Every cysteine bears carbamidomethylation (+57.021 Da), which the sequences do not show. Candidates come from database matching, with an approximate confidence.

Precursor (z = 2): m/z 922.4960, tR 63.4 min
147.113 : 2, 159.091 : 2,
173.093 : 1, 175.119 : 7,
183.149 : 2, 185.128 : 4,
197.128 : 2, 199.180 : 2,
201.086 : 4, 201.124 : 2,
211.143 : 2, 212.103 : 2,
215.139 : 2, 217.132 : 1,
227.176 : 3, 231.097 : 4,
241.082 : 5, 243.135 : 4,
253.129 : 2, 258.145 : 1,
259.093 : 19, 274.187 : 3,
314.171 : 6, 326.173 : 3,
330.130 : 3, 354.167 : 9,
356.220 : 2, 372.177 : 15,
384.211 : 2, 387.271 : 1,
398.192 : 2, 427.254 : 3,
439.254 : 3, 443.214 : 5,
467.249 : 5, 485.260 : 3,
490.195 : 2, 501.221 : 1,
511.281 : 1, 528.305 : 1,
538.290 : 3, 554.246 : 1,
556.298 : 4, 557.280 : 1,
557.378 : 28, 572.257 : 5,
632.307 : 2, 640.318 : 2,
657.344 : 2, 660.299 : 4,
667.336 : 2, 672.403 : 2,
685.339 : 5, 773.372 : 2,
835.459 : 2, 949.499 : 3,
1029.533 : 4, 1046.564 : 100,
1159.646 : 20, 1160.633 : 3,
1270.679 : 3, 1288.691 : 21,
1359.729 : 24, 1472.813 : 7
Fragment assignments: internal AE-CO 173.09; y1 175.12; internal IP-CO 183.15; internal LA 185.13; internal LL-CO 199.18; internal AE 201.09; internal IP 211.14; internal PN 212.10; internal EL-CO 215.14; internal LL 227.18; a2 231.10; b2-H2O 241.08; internal EL 243.14; b2 259.09; y2 274.19; internal LAE 314.17; b3-H2O 354.17; internal ELL 356.22; b3 372.18; y3 387.27; internal ELLA 427.25; b4-H2O 467.25; b4 485.26; internal PNYD 490.20; a5 528.31; b5-H2O 538.29; b5 556.30; y5 557.38; a6 657.34; internal PNYDGL 660.30; b6-H2O 667.34; y6 672.40; b6 685.34; y9-NH3 1029.53; y9 1046.56; y10 1159.65; y11-H2O 1270.68; y11 1288.69; y12 1359.73; y13 1472.81
ID: EELLAEIPNYDGLIVR [99%]
Bonds covered: 11 of 15; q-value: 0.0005; Order taken from the database: P8-Y10, G12-L13

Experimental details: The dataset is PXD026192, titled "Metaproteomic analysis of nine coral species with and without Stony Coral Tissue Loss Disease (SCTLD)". Metaproteomic survey of the coral holobiont in nine reef-building coral species sampled as apparently healthy colonies or colonies with Stony Coral Tissue Loss Disease (SCTLD), to find molecular traits of disease progression shared across species. The runs here cover six species. Enzyme used for proteolysis: trypsin. Acquisition instrument: Orbitrap Fusion Lumos.